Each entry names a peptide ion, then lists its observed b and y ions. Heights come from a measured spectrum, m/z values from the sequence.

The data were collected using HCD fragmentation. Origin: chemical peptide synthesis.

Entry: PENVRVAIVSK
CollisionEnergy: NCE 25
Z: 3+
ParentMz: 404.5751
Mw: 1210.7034
Mz: [557.833,493.311,383.714,879.505,440.256,234.145,147.113,227.103,766.421,489.790,298.661,333.213,533.306,436.290,978.573,341.146,348.195,446.297,517.334,596.315,616.403]
int: [100.0,51.0,31.0,27.0,25.0,20.0,16.0,12.0,12.0,10.0,6.0,6.0,6.0,4.0,4.0,3.0,3.0,3.0,2.0,1.0,1.0]
assignment: ["y10^2","y9^2","b7^2","b8","b8^2","y2","y1","b2","b7","b9^2","b5^2","y3","b10^2","y8^2","b9","b3","b6^2","y4","y5","b5","y6"]

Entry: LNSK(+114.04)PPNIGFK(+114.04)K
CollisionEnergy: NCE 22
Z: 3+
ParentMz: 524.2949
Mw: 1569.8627
Mz: [593.341,672.375,507.790,729.397,228.134,1014.573,518.283,706.425,865.453,536.319,628.859,489.772,557.304,433.230,315.166,459.264,820.468,147.113,353.716,917.520,654.357,751.410,327.682,389.251]
int: [100.0,84.0,81.0,59.0,43.0,38.0,29.0,26.0,19.0,17.0,17.0,16.0,15.0,12.0,10.0,8.0,8.0,7.0,7.0,6.0,5.0,5.0,3.0,3.0]
assignment: ["y4","y10^2","y8^2","y11^2","b2","y8","b9^2","y5","b7","y3","y9^2","b8^2","b4","b7^2","b3","y7^2","y6","y1","y5^2","y7","b5","b6","b5^2","y2"]

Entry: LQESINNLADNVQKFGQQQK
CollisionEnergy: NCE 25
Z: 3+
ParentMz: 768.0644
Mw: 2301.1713
Mz: [1031.022,242.150,966.500,866.442,371.193,922.984,695.857,809.421,458.225,752.399,602.825,735.378,571.309,588.310,660.339,857.942,1095.051,863.473,991.532,1204.643,1319.670]
int: [100.0,48.0,36.0,29.3,12.0,12.0,8.0,8.0,5.3,5.3,4.0,4.0,2.7,2.7,2.7,2.7,2.7,1.3,1.3,1.3,1.3]
assignment: ["y18^2","b2","y17^2","y15^2","b3","y16^2","y12^2","y14^2","b4","y13^2","y10^2","y6","b5","y5","y11^2","b15^2","y19^2","y7","y8","y10","y11"]

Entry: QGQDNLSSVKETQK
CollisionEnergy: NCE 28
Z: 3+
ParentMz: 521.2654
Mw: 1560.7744
Mz: [624.825,453.748,510.290,567.312,410.232,717.365,906.489,186.087,688.854,147.113,505.262,633.357,819.457,317.182,366.716,376.219,732.425]
int: [100.0,78.3,56.5,47.8,30.4,30.4,21.7,17.4,17.4,13.0,13.0,13.0,13.0,8.7,4.3,4.3,4.3]
assignment: ["y11^2","y8^2","y9^2","y10^2","y7^2","y13^2","y8","b2","y12^2","y1","y4","y5","y7","y5^2","y6^2","y3","y6"]

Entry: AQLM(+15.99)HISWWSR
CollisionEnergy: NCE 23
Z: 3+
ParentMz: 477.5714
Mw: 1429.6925
Mz: [616.306,200.103,721.342,448.230,486.246,559.764,634.310,399.202,597.281,680.335,971.485,262.151,834.426,797.397,313.187,355.686]
int: [100.0,23.0,19.0,15.0,14.0,13.0,10.0,5.0,5.0,5.0,5.0,4.0,4.0,2.0,1.0,1.0]
assignment: ["y9^2","b2","y5","y3","y7^2","y8^2","y4","b7^2","b5","y10^2","y7","y2","y6","b7","b3","b6^2"]

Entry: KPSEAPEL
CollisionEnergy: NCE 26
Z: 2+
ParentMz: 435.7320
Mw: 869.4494
Mz: [739.362,513.267,132.102,358.197,305.663,610.320,442.230,226.155,370.185,261.145,429.234,257.137]
int: [100.0,78.0,53.0,13.0,12.0,7.0,5.0,4.0,4.0,3.0,2.0,1.0]
assignment: ["b7","b5","y1","y3","b6^2","b6","b4","b2","b7^2","y2","y4","b5^2"]

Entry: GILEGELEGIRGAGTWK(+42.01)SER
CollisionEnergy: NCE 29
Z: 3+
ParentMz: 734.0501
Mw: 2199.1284
Mz: [894.455,958.977,1015.519,801.423,680.360,171.113,744.881,284.197,865.945,595.307,175.119,413.239,905.448,1033.506,651.849,747.378,391.194,561.299,599.304]
int: [100.0,78.0,50.0,24.0,20.0,17.0,15.0,12.0,12.0,5.0,3.0,3.0,3.0,3.0,2.0,2.0,1.0,1.0,1.0]
assignment: ["y16^2","y17^2","y18^2","y14^2","y12^2","b2","y13^2","b3","y15^2","y10^2","y1","b4","y7","y9","y11^2","y5","y3","y4","b6"]

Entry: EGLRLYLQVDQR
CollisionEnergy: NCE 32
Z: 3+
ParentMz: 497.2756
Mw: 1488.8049
Mz: [303.178,517.273,645.331,418.204,732.404,845.488,175.119,758.416,973.547,569.341,680.888,456.257,259.140,595.836,652.378,366.706]
int: [100.0,48.0,39.0,31.0,24.0,16.0,8.0,8.0,7.0,6.0,6.0,4.0,2.0,2.0,2.0,1.0]
assignment: ["y2","y4","y5","y3","b6","b7","y1","y6","b8","b5","y11^2","b4","y4^2","y9^2","y10^2","b6^2"]